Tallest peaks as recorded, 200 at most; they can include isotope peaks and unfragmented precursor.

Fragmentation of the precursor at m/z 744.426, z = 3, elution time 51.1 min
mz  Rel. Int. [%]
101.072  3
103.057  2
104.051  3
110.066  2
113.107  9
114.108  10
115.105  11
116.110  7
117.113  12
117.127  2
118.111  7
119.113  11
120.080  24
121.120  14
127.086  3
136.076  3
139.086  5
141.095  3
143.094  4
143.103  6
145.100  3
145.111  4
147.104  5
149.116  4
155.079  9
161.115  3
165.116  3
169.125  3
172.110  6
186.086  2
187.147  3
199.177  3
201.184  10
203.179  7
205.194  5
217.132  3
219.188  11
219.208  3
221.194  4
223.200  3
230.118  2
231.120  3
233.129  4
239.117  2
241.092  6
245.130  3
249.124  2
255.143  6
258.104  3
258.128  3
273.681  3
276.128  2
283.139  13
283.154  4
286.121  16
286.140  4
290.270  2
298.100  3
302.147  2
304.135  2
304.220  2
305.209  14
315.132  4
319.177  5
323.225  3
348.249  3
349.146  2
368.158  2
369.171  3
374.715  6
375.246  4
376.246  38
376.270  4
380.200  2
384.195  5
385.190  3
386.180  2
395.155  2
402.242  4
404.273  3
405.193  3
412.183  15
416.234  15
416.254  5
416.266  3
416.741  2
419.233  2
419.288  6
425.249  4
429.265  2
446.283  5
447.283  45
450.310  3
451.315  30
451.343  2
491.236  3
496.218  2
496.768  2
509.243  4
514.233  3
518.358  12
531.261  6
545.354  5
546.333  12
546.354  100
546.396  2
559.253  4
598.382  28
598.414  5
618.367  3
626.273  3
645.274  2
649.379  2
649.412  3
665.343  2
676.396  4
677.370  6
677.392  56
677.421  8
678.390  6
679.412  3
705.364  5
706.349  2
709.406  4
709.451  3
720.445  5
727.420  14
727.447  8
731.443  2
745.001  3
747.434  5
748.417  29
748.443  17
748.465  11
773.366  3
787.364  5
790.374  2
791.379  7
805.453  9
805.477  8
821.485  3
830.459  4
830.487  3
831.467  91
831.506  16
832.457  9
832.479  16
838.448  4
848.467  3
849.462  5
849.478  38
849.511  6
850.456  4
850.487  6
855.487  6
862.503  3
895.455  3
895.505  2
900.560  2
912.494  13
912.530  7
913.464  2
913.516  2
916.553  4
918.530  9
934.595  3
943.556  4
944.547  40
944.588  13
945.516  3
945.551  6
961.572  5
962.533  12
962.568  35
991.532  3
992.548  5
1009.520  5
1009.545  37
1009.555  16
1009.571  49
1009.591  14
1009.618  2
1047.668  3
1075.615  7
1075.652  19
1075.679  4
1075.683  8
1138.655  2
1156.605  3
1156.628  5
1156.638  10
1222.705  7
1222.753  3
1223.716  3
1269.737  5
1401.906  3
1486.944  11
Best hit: (itraq8)-AAVMATLLFPGQEFK(itraq8)
Confidence: 99%
Calculated mass: 2230.2645 Da; Backbone bonds with an ion: 14 of 14; Protein: Methylthioribulose-1-phosphate dehydratase (Apip, Q9WVQ5); Protein's organism: Mus musculus; Order not fixed by the main ion series: none
Fragment ions: Q immonium at 101.072 | M immonium at 104.051 | tag reporter at 113.107 | tag reporter at 114.108 | tag reporter at 115.105 | tag reporter at 116.110 | tag reporter at 117.113 | tag reporter at 118.111 | tag reporter at 119.113 | tag reporter at 121.120 | internal PG-CO at 127.086 | internal PG at 155.079 | internal GQ at 186.086 | internal PGQ at 283.139 | internal FPG at 302.147 | whole tag at 305.209 | a1 at 348.249 | b1 at 376.246 | internal PGQE at 412.183 | y4-H2O++ at 419.233 | a2 at 419.288 | b2 at 447.283 | y1 at 451.315 | y6-NH3++ at 496.768 | a3 at 518.358 | b3 at 546.354 | y2 at 598.382 | b4 at 677.392 | b4 13C at 678.390 | y3-H2O at 709.406 | y3 at 727.420 | b5 at 748.443 | a6 at 821.485 | b6-H2O at 831.467 | y4-NH3 at 838.448 | b6 at 849.478 | b6 13C at 850.487 | y4 at 855.487 | y5 at 912.494 | b7-H2O at 944.547 | b7-H2O 13C at 945.551 | b7 at 962.568 | y6-H2O at 991.532 | y6-NH3 at 992.548 | y6 at 1009.555 | b8 at 1075.652 | y7 at 1156.628 | b9 at 1222.705 | b9 13C at 1223.716 | y8 at 1269.737

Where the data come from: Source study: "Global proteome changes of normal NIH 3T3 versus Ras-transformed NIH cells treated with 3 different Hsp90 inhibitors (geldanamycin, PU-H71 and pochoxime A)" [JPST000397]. Taxon: Mus musculus. An isogenic pair of normal and Ras-transformed NIH-3T3 mouse fibroblasts was used to test how three chemically different Hsp90 inhibitors (geldanamycin, PU-H71, pochoxime A) change the proteome, and whether transformed cells are more sensitive. Cells were treated at IC25 doses or with DMSO for 24 h, and the eight conditions were multiplexed with iTRAQ 8-plex in three biological experiments, each fractionated before LC-MS/MS. Conditions of this sample: material: cultured fibroblast cells; time: 24 h treatment; medium: DMEM with 10% fetal bovine serum; mixed in run: normal NIH-3T3 and Ras-transformed NIH-3T3 cells treated with vehicle (DMSO), geldanamycin, PU-H71 or pochoxime A. The peptides result from digestion with trypsin. Analysis was carried out on TripleTOF 5600.